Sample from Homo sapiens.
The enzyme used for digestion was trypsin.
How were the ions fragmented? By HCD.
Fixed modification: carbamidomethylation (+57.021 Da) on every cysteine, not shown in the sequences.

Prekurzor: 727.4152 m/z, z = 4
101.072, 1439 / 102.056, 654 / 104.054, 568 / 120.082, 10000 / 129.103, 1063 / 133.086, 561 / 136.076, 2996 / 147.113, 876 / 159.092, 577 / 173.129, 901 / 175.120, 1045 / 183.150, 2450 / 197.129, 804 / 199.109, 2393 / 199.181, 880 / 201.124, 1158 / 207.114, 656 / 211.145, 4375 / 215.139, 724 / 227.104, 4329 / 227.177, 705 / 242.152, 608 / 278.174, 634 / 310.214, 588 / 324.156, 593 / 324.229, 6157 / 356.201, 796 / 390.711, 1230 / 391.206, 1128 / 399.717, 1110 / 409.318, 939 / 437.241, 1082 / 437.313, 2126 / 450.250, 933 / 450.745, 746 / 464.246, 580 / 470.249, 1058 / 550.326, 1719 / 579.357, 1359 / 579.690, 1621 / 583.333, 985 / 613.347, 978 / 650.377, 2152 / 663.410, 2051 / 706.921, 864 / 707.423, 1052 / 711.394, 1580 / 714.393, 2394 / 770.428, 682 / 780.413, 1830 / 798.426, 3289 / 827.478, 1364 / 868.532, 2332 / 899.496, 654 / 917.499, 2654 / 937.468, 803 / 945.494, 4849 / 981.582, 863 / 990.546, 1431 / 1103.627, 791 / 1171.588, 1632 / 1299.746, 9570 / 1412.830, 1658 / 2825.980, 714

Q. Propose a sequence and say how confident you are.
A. ARQNLQSFPEPLIIPVLYLTSLTHR [99%]

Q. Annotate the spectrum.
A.
- 120.082: immonium F
- 1299.746: y11
- 324.229: internal PLI
- 945.494: b8
- 211.145: internal PL
- 227.104: internal PE
- 798.426: b7
- 136.076: immonium Y
- 917.499: a8
- 183.150: internal PL-CO
- 714.393: y6
- 199.109: internal PE-CO
- 868.532: y15++
- 650.377: y11++
- 437.313: internal PLII
- 663.410: internal PEPLII
- 780.413: b7-H2O
- 550.326: internal PEPLI
- 1412.830: y12
- 1171.588: b10
- 579.690: y15+++ 13C
- 711.394: b6
- 101.072: immonium Q
- 990.546: y8
- 827.478: y7
- 579.357: y15+++
- 390.711: b7-H2O++
- 201.124: internal SL
- 391.206: b7-NH3++
- 399.717: b7++
- 437.241: internal PEPL
- 470.249: b4
- 707.423: y12++ 13C
- 175.120: y1
- 583.333: b5
- 613.347: y5
- 173.129: internal SL-CO
- 199.181: internal LI-CO
- 706.921: y12++
- 981.582: y17++
- 197.129: internal PV
- 1103.627: y9
- 215.139: internal LT
- 227.177: internal LI
- 770.428: a7
- 207.114: y3++
- 102.056: immonium E
- 242.152: internal LQ
- 324.156: internal PEP
- 310.214: internal IPV
- 464.246: b8-H2O++

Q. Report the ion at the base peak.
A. That's immonium F at m/z 120.082, in other words the immonium ion of phenylalanine.